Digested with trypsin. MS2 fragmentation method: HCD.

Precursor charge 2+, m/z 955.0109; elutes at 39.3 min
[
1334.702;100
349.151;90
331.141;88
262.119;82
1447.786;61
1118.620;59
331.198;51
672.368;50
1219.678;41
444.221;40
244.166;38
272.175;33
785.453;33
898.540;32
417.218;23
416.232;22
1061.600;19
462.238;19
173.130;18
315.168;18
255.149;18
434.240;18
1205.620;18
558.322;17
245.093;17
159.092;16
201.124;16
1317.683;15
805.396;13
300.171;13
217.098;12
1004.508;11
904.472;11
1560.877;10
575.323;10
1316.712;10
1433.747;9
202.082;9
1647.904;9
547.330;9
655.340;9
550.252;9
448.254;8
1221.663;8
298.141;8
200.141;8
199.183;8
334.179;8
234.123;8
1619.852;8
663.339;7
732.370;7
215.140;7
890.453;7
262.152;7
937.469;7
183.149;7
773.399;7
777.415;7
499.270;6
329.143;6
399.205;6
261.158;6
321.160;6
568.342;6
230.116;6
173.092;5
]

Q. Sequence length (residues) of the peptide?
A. Number of residues: 17.

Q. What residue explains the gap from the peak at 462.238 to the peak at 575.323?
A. Gap: 113.085 | Match: leucine or isoleucine (L/I) | Residue mass: 113.084

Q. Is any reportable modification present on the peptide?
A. Negative.

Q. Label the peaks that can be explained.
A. 244.166 y2, 331.198 y3, 558.322 y5, 672.368 y6, 785.453 y7, 898.540 y8, 1061.600 y9, 1118.620 y10, 1219.678 y11, 1334.702 y12, 1447.786 y13, 1560.877 y14, 1647.904 y15, 262.119 b2, 349.151 b3, 462.238 b4, 575.323 b5, 655.340 y6-NH3, 1317.683 y12-NH3, 245.093 b2-NH3, 331.141 b3-H2O, 444.221 b4-H2O, 234.123 a2, 321.160 a3, 434.240 a4, 173.130 internal-SL-CO, 201.124 internal-SL, 202.082 internal-NS, 315.168 internal-NSL, 334.179 internal-GYL

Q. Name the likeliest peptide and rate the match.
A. FNSLIDTGYLINNISPK - near certain, 99%

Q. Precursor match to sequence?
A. We calculate m/z 955.0069, so the error is +4.2 ppm.

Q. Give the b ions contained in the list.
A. b2, b3, b4 and b5.

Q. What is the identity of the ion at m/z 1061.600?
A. mz=1061.600; ion=y9; description=the last 9 residues (YLINNISPK), charge 1+